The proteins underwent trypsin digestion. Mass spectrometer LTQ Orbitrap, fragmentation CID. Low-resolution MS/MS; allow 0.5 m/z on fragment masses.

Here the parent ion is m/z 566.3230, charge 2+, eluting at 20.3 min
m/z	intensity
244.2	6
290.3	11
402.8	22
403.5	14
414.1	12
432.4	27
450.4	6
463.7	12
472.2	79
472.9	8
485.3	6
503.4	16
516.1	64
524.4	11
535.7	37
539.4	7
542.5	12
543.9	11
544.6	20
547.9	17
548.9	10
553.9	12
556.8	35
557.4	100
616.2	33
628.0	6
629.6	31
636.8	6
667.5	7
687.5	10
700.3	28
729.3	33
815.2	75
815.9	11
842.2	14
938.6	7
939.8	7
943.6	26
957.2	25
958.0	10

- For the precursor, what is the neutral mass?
  (m/z − 1.00728) × 2 = 1130.631 Da.

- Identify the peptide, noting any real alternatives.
  TSKDALILDR [99%]

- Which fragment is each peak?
  m/z 629.6: y5
m/z 700.3: y6
m/z 815.2: y7
m/z 943.6: y8
m/z 472.2: y8^2
m/z 616.2: b6
m/z 729.3: b7
m/z 842.2: b8
m/z 957.2: b9
m/z 414.1: b4-H2O
m/z 485.3: b5-H2O
m/z 516.1: y4 or y9^2
m/z 557.4: precursor-H2O^2
m/z 958.0: b9+i

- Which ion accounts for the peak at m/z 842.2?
  Peak at m/z 842.2, assigned b8: the first 8 residues (TSKDALIL), charge 1+.